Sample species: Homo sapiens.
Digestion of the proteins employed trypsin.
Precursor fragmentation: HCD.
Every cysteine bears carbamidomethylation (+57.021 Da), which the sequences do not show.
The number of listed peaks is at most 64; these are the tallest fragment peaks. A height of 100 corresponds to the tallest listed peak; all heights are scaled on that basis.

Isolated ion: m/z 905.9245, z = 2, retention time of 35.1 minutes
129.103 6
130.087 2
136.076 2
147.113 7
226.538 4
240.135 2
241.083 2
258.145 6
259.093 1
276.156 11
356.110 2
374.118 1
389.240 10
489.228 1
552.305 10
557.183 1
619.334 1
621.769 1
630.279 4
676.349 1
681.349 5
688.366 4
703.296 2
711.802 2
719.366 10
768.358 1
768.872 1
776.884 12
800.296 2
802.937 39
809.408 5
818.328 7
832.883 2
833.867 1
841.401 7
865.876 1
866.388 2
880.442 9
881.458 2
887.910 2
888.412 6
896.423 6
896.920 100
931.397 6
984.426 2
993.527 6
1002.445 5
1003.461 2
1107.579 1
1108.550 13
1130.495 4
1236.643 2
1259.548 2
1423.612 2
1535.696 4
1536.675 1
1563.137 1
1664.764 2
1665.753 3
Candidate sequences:
1. EEDSNKDLAQQ[Deamidated]YLEK | very high
Modified residues: deamidation on Q11
Calculated monoisotopic mass: 1809.8269 Da
Bond coverage: 13 of 14
Protein match: Stromelysin-2 (MMP10, P09238)
Position in protein: 26-40
Measured neutral mass: 1809.834 Da
Residues whose order the peaks leave open: S4-N5
Identified fragments: [(896.920, "precursor-18^2+"), (1108.550, "y9"), (776.884, "y13^2+"), (276.156, "y2"), (552.305, "y4"), (719.366, "y12^2+"), (389.240, "y3"), (880.442, "y7"), (841.401, "y14^2+"), (147.113, "y1"), (818.328, "b7"), (129.103, "y1-18"), (993.527, "y8"), (931.397, "b8"), (258.145, "y2-18"), (1002.445, "b9"), (681.349, "y5"), (809.408, "y6"), (1535.696, "b13"), (1130.495, "b10"), (630.279, "b11^2+"), (1236.643, "y10"), (1259.548, "b11"), (356.110, "b3-18"), (703.296, "b6"), (136.076, "imm Y"), (711.802, "b12^2+"), (832.883, "b14^2+"), (241.083, "b2-18"), (130.087, "y1-17"), (984.426, "b9-18"), (1664.764, "y14-17"), (800.296, "b7-18"), (768.358, "b13^2+"), (557.183, "b5-18"), (374.118, "b3"), (259.093, "b2"), (621.769, "b11-17^2+")]